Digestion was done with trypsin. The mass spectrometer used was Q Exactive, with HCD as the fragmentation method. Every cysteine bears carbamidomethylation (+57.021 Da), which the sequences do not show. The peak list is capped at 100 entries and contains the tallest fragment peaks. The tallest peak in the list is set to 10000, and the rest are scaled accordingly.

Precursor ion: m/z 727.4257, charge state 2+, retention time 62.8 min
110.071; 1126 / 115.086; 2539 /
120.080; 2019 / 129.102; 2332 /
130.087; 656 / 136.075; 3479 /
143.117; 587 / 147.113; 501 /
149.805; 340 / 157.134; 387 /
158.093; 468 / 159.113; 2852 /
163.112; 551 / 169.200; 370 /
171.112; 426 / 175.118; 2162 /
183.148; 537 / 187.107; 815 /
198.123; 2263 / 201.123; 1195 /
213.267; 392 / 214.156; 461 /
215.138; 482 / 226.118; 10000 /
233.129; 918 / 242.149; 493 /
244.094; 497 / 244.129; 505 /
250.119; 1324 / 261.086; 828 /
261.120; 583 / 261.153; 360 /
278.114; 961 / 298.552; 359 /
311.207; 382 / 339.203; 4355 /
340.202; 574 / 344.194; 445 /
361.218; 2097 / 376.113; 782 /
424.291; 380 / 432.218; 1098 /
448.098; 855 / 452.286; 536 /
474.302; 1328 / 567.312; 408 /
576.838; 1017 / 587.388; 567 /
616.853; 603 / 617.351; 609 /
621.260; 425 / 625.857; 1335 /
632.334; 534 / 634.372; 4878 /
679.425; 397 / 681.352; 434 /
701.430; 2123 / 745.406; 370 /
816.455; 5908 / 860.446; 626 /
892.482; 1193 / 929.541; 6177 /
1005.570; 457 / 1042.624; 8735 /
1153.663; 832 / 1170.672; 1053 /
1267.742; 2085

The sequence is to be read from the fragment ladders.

Precursor m/z = 727.4257, charge = 2+, neutral mass = 1452.837 Da.

Here is the y series, read from the C-terminus and starting from water plus a proton (19.018):
y1 175.118: +156.100 = R
y3 361.218: +186.100 = a gap (could be S + V, in either order)
y4 474.302: +113.084 = L/I
y5 587.388: +113.086 = L/I
y6 701.430: +114.042 = N
y7 816.455: +115.025 = D
y8 929.541: +113.086 = L/I
y9 1042.624: +113.083 = L/I
y10 1170.672: +128.048 = Q
y11 1267.742: +97.070 = P
From the end of the y ladder to the whole peptide (MH+): 186.10 = a gap (could be S + V, in either order)

Partial sequence: [186.10]PQLLDNLL[186.100]R. Mass does not tell L from I, so L stands for either.

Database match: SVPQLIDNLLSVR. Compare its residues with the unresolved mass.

186.10 Da is SV, whose residues add up to 186.100.
186.100 Da is SV, whose residues add up to 186.100.
Peptide mass: 1452.830 Da (calculated).

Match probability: 99%
Assigned peaks: 158.093 [y(1)-NH3]; 159.113 [a(2)]; 175.118 [y(1)]; 187.107 [b(2)]; 198.123 [internal PQ-CO]; 201.123 [internal LS]; 214.156 [internal QL-CO]; 226.118 [internal PQ]; 242.149 [internal QL]; 339.203 [internal PQL]; 344.194 [y(3)-NH3]; 361.218 [y(3)]; 452.286 [internal PQLI]; 474.302 [y(4)]; 567.312 [internal PQLID]; 576.838 [y(10)-H2O^2]; 587.388 [y(5)]; 625.857 [y(11)-NH3^2]; 634.372 [y(11)^2]; 681.352 [internal PQLIDN]; 701.430 [y(6)]; 816.455 [y(7)]; 929.541 [y(8)]; 1042.624 [y(9)]; 1153.663 [y(10)-NH3]; 1170.672 [y(10)]; 1267.742 [y(11)]